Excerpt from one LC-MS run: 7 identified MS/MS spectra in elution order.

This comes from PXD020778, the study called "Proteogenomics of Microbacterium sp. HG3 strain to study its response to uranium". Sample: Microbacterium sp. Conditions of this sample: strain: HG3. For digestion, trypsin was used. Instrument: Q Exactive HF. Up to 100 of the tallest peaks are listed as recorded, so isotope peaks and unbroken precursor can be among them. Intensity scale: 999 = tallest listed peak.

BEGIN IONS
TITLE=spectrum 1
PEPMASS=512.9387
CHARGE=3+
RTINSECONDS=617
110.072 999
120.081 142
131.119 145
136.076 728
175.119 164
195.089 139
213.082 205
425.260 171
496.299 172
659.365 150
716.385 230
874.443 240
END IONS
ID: IQHGGGIGTGYAHIR - 0.90
Modified residues: none
Order not fixed by the main ion series: I1-I7, G8-T9, H13-I14
Fragment ions:
* 175.119 = y1 +R
* 425.260 = y3 +HI
* 496.299 = y4 +A
* 659.365 = y5 +Y
* 716.385 = y6 +G
* 874.443 = y8 +GT
* 195.089 = int. HG
* 110.072 = Imm-H
* 136.076 = Imm-Y

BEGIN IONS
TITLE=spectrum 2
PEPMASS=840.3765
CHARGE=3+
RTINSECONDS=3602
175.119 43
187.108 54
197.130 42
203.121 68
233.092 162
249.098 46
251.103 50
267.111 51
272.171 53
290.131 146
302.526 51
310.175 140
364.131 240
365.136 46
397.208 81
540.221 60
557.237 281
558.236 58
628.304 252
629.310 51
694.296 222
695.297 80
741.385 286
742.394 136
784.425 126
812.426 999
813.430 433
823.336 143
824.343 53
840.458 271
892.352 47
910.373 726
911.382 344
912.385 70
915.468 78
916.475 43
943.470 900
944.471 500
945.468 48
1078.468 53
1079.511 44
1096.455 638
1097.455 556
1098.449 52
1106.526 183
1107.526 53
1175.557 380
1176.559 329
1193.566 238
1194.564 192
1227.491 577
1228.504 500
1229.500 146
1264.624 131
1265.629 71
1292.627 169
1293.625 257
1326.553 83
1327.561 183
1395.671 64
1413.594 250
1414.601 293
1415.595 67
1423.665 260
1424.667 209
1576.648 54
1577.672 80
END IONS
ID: RPTSGELAMYSVMWSEHC[Carbamidomethyl]SYK - 0.99
Modified residues: carbamidomethylation on C18
Order not fixed by the main ion series: R1-E6, Y20-K21
Fragment ions:
* 310.175 = y2 +YK
* 397.208 = y3 +S
* 557.237 = y4 +C[Carbamidomethyl]
* 694.296 = y5 +H
* 823.336 = y6 +E
* 910.373 = y7 +S
* 1096.455 = y8 +W
* 1227.491 = y9 +M
* 1326.553 = y10 +V
* 1413.594 = y11 +S
* 1576.648 = y12 +Y
* 628.304 = b6
* 741.385 = b7 +L
* 812.426 = b8 +A
* 943.470 = b9 +M
* 1106.526 = b10 +Y
* 1193.566 = b11 +S
* 1292.627 = b12 +V
* 1423.665 = b13 +M
* 892.352 = y7-18
* 1175.557 = b11-18
* 784.425 = a8
* 915.468 = a9
* 1395.671 = a13
* 187.108 = int. SV
* 233.092 = int. YS-18
* 249.098 = int. EH-18
* 251.103 = int. YS
* 267.111 = int. EH
* 540.221 = int. WSEH
* 558.236 = y4 M+1
* 629.310 = b6 M+1
* 695.297 = y5 M+1
* 742.394 = b7 M+1
* 813.430 = b8 M+1
* 824.343 = y6 M+1
* 911.382 = y7 M+1
* 912.385 = y7 M+2
* 916.475 = a9 M+1
* 944.471 = b9 M+1
* 945.468 = b9 M+2
* 1097.455 = y8 M+1
* 1098.449 = y8 M+2
* 1107.526 = b10 M+1
* 1176.559 = b11-18 M+1
* 1194.564 = b11 M+1
* 1228.504 = y9 M+1
* 1229.500 = y9 M+2
* 1293.625 = b12 M+1
* 1414.601 = y11 M+1
* 1415.595 = y11 M+2
* 1424.667 = b13 M+1

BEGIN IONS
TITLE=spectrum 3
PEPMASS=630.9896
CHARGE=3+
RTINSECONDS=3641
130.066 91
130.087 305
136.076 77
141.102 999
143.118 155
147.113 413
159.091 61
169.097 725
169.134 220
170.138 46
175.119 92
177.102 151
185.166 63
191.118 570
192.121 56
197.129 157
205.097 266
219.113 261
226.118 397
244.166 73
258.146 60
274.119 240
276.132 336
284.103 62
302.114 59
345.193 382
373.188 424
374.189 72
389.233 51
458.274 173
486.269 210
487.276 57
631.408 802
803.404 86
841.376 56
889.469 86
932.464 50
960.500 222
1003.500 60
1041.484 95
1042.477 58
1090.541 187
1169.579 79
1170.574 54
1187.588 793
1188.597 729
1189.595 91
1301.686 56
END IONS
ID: FAPAGFLPSAEERELEK - 0.90
Modified residues: none
Order not fixed by the main ion series: F1-A2, P3-L7, E11-E14, L15-E16
Fragment ions:
* 147.113 = y1 +K
* 389.233 = y3 +LE
* 932.464 = y7
* 1003.500 = y8 +A
* 1090.541 = y9 +S
* 1187.588 = y10 +P
* 219.113 = b2 +FA
* 130.087 = y1-17
* 258.146 = y2-18
* 130.066 = y2-17^2+
* 1169.579 = y10-18
* 191.118 = a2
* 226.118 = int. PAG
* 276.132 = int. AGF
* 373.188 = int. PAGF
* 486.269 = int. PAGFL
* 192.121 = a2 M+1
* 374.189 = int. PAGF M+1
* 487.276 = int. PAGFL M+1
* 1170.574 = y10-18 M+1
* 1188.597 = y10 M+1
* 1189.595 = y10 M+2

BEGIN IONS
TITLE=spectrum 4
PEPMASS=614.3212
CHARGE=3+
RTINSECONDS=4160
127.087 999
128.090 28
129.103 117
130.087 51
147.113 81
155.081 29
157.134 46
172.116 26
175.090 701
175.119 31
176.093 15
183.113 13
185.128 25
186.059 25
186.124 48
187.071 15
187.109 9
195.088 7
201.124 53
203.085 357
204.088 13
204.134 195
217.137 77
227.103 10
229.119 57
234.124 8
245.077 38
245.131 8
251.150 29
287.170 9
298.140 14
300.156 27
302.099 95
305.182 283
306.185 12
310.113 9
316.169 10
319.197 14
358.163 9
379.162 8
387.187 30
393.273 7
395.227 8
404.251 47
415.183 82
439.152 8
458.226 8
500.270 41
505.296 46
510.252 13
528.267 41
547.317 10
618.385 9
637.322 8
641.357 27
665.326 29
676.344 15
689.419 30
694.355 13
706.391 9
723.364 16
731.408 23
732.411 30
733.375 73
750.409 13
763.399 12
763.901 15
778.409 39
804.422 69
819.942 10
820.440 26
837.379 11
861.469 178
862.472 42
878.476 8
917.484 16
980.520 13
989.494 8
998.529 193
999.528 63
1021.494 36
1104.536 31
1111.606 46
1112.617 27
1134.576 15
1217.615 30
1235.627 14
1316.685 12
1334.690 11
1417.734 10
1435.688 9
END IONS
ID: AMLDEGLLHGDALTVTGK - 0.99
Modified residues: none
Order not fixed by the main ion series: A1-M2, D4-E5, G6-L7, G10-D11
Fragment ions:
* 147.113 = y1 +K
* 204.134 = y2 +G
* 305.182 = y3 +T
* 404.251 = y4 +V
* 505.296 = y5 +T
* 618.385 = y6 +L
* 689.419 = y7 +A
* 861.469 = y9 +GD
* 998.529 = y10 +H
* 1111.606 = y11 +L
* 641.357 = y13^2+ +GL
* 763.399 = y15^2+ +DE
* 819.942 = y16^2+ +L
* 203.085 = b2 +AM
* 316.169 = b3 +L
* 129.103 = y1-18
* 130.087 = y1-17
* 186.124 = y2-18
* 187.109 = y2-17
* 287.170 = y3-18
* 980.520 = y10-18
* 510.252 = b10-18^2+
* 175.090 = a2
* 157.134 = int. AL-28
* 183.113 = int. TV-18
* 185.128 = int. AL
* 187.071 = int. EG
* 195.088 = int. HG
* 201.124 = int. TV
* 217.137 = int. ML-28
* 229.119 = int. LD
* 245.077 = int. DE
* 245.131 = int. ML
* 251.150 = int. LH
* 300.156 = int. EGL
* 302.099 = int. DEG
* 310.113 = int. HGD
* 358.163 = int. LDE
* 415.183 = int. LDEG
* 176.093 = a2 M+1
* 204.088 = b2 M+1
* 306.185 = y3 M+1
* 763.901 = y15^2+ M+1
* 862.472 = y9 M+1
* 999.528 = y10 M+1
* 1112.617 = y11 M+1

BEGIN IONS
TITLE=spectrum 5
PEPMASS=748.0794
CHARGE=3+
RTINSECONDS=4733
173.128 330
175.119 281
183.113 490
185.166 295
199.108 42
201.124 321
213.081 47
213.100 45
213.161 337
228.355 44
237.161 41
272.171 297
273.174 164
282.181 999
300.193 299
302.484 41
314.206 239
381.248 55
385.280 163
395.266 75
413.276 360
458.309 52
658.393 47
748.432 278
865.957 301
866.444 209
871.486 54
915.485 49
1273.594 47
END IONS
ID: VTVIVPTFNERDNVAELVAR - 0.90
Modified residues: none
Order not fixed by the main ion series: V1-T2, P6-D12, N13-V14, A15-E16, L17-A19
Fragment ions:
* 175.119 = y1 +R
* 458.309 = y4 +LVA
* 658.393 = y6 +AE
* 871.486 = y8 +NV
* 865.957 = y15^2+
* 915.485 = y16^2+ +V
* 201.124 = b2 +VT
* 300.193 = b3 +V
* 413.276 = b4 +I
* 183.113 = b2-18
* 282.181 = b3-18
* 395.266 = b4-18
* 173.128 = a2
* 385.280 = a4
* 185.166 = int. VI-28
* 199.108 = int. PT
* 213.161 = int. VI
* 314.206 = int. TVI

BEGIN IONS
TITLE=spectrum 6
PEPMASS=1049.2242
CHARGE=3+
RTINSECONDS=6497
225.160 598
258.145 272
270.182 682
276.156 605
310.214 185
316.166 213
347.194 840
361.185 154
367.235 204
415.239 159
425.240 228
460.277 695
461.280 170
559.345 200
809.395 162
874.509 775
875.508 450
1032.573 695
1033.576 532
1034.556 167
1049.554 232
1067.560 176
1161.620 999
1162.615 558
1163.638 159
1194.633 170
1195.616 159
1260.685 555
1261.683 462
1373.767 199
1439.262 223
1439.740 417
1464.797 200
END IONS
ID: GLVPVLDDLDRAAQHGDLVEGTPFAVIAEK - 0.90
Modified residues: none
Order not fixed by the main ion series: G1-V3, V5-D17, G21-T22, P23-A25, E29-K30
Fragment ions:
* 276.156 = y2 +EK
* 347.194 = y3 +A
* 460.277 = y4 +I
* 559.345 = y5 +V
* 874.509 = y8 +PFA
* 1032.573 = y10 +GT
* 1161.620 = y11 +E
* 1260.685 = y12 +V
* 1373.767 = y13 +L
* 270.182 = b3 +GLV
* 367.235 = b4 +P
* 258.145 = y2-18
* 310.214 = int. LVP
* 316.166 = int. PFA
* 425.240 = int. PVLD
* 461.280 = y4 M+1
* 875.508 = y8 M+1
* 1033.576 = y10 M+1
* 1162.615 = y11 M+1
* 1261.683 = y12 M+1

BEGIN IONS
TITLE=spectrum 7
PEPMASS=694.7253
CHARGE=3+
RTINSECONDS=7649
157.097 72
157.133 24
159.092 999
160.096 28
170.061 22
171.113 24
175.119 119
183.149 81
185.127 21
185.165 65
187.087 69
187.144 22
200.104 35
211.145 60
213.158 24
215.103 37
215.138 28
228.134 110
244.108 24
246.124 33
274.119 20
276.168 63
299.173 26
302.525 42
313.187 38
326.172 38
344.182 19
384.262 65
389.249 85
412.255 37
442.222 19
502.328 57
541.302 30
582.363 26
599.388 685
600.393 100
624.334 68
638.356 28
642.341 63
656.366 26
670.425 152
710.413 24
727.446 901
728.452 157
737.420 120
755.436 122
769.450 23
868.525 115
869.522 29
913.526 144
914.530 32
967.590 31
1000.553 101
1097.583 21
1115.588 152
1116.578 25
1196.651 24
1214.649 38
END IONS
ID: VGAALETLLVDSWGAPLLTR - 0.99
Modified residues: none
Order not fixed by the main ion series: V1-G2
Fragment ions:
* 175.119 = y1 +R
* 276.168 = y2 +T
* 389.249 = y3 +L
* 502.328 = y4 +L
* 599.388 = y5 +P
* 670.425 = y6 +A
* 727.446 = y7 +G
* 913.526 = y8 +W
* 1000.553 = y9 +S
* 1115.588 = y10 +D
* 1214.649 = y11 +V
* 157.097 = b2 +VG
* 228.134 = b3 +A
* 299.173 = b4 +A
* 412.255 = b5 +L
* 541.302 = b6 +E
* 642.341 = b7 +T
* 755.436 = b8 +L
* 868.525 = b9 +L
* 967.590 = b10 +V
* 582.363 = y5-17
* 710.413 = y7-17
* 1097.583 = y10-18
* 1196.651 = y11-18
* 624.334 = b7-18
* 737.420 = b8-18
* 384.262 = a5
* 157.133 = int. AL-28
* 183.149 = int. PL-28
* 185.127 = int. AL
* 185.165 = int. LV-28
* 187.144 = int. TL-28
* 200.104 = int. GAA
* 211.145 = int. PL
* 213.158 = int. LV
* 215.103 = int. VD
* 215.138 = int. TL
* 244.108 = int. WG
* 246.124 = int. SW-28
* 274.119 = int. SW
* 313.187 = int. GAAL
* 326.172 = int. LET-18
* 344.182 = int. LET
* 159.092 = Imm-W
* 160.096 = Imm-W M+1
* 600.393 = y5 M+1
* 728.452 = y7 M+1
* 869.522 = b9 M+1
* 914.530 = y8 M+1